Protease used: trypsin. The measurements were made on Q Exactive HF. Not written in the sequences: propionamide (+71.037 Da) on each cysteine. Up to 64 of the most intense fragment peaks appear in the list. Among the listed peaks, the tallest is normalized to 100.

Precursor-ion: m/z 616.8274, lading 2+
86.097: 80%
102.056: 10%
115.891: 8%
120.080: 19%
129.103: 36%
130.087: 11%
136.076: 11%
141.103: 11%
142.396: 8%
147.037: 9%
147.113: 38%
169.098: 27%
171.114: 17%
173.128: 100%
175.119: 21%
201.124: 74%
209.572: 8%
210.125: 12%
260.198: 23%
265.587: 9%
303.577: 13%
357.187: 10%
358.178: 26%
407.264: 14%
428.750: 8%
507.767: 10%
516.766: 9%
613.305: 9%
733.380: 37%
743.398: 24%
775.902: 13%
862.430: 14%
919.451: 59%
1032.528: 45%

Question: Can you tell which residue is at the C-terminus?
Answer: Lysine (K)

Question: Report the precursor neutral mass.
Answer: The expression (m/z − 1.00728) × 2 evaluates to 1231.640 Da.

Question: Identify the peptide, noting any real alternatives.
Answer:
* TVLGEGSNSGAIK: near certain, 99%

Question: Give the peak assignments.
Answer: y1 147.113, y2 260.198, y8 733.380, y9 862.430, y10 919.451, y11 1032.528, y11 2+ 516.766, b2 201.124, y1-H2O 129.103, y1-NH3 130.087, y11-H2O 2+ 507.767, a2 173.128, int LG 171.114, immonium L/I 86.097, immonium E 102.056

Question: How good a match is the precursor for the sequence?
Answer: From the calculated m/z, 616.8277, an error of -0.5 ppm follows.

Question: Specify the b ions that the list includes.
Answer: b2.

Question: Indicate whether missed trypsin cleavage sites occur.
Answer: Zero missed sites.